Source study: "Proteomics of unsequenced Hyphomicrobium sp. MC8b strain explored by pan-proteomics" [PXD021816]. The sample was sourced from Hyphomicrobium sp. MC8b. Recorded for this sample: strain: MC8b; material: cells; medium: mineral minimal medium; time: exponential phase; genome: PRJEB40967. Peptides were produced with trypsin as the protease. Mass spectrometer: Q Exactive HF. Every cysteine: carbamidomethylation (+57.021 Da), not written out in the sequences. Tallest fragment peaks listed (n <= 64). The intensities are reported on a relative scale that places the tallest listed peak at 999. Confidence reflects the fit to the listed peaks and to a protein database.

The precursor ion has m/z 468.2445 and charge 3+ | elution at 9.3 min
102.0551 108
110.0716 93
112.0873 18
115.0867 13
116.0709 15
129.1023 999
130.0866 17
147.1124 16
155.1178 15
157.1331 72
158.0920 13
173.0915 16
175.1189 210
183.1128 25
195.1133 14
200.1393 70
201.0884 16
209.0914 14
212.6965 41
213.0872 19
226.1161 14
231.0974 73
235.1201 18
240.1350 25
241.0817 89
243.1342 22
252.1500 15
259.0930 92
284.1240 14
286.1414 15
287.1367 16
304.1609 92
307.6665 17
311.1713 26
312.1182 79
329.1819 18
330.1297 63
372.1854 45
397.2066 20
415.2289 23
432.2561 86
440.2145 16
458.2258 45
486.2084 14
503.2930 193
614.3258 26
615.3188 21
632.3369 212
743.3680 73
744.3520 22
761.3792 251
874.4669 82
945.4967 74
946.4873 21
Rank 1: AKEEAIEEAKER
Certainty: 0.98
PTMs: none
Elemental formula: C58H99N17O23
Mass error: +1.2 ppm
Matched intensity: 60%
Cleavages seen: 10 of 11
Neutral mass: 1401.712 Da
Residues whose order the peaks leave open: A1-K2
What each peak is:
  761.3792 y6
  632.3369 y5
  175.1189 y1
  503.2930 y4
  102.0551 imm E
  259.0930 int(EE)
  304.1609 y2
  241.0817 int(EE-18)
  432.2561 y3
  874.4669 y7
  312.1182 int(EEA-18)
  945.4967 y8
  231.0974 int(EE-28)
  743.3680 y6-18
  200.1393 b2
  330.1297 int(EEA)
  458.2258 b4
  372.1854 y6-18(2+)
  311.1713 b3-18
  614.3258 y5-18
  183.1128 b2-17
  415.2289 y3-17
  744.3520 y6-17
  243.1342 int(IE)
  112.0873 imm R-17
  329.1819 b3
  307.6665 y5-18(2+)
  173.0915 int(EA-28)
  287.1367 y2-17
  440.2145 b4-18
  201.0884 int(EA)
  252.1500 y4(2+)
  158.0920 y1-17